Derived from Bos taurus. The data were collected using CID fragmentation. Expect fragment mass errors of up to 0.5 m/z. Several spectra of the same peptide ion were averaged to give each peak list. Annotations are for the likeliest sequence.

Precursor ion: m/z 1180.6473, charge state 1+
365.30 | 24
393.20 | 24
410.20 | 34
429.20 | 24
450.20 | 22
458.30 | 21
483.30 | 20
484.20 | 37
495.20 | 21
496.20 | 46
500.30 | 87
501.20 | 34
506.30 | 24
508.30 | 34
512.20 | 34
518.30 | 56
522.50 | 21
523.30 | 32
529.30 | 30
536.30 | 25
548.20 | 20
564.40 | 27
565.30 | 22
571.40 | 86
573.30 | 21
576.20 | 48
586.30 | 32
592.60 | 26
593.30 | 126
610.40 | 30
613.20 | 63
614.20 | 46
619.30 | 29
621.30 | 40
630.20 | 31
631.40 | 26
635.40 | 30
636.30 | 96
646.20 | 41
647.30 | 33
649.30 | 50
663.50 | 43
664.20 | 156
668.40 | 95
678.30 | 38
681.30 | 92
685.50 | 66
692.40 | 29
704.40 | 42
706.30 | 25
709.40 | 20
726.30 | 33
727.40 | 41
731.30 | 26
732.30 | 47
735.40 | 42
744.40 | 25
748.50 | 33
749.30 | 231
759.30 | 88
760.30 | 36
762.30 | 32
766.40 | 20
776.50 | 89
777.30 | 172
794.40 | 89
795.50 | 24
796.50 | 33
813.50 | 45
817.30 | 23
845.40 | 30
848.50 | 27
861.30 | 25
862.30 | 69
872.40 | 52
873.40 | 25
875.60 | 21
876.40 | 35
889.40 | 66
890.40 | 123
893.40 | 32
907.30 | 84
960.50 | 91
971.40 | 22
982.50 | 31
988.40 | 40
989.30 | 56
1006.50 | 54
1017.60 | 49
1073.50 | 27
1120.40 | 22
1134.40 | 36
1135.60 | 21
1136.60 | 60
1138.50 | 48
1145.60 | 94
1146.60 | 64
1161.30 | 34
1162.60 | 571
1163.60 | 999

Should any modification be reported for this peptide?
Negative.

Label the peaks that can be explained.
y4	500.30
y5 +A	571.40
y8 +FQN	960.50
b6	681.30
b7 +L	794.40
b8 +I	907.30
y6-NH3	668.40
b7-H2O	776.50
precursor-H2O	1162.60
precursor-NH3	1163.60
y4 iso1	501.20
b7 iso1	795.50

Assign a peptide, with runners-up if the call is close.
YGFQNALIVR
Chance of being right: 99%

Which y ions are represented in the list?
y4, y5 and y8.

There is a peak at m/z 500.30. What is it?
m/z 500.30, ion y4, the last 4 residues (LIVR), charge 1+.

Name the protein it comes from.
Albumin (ALB, P02769), residues 424 to 433.

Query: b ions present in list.
b6, b7 and b8.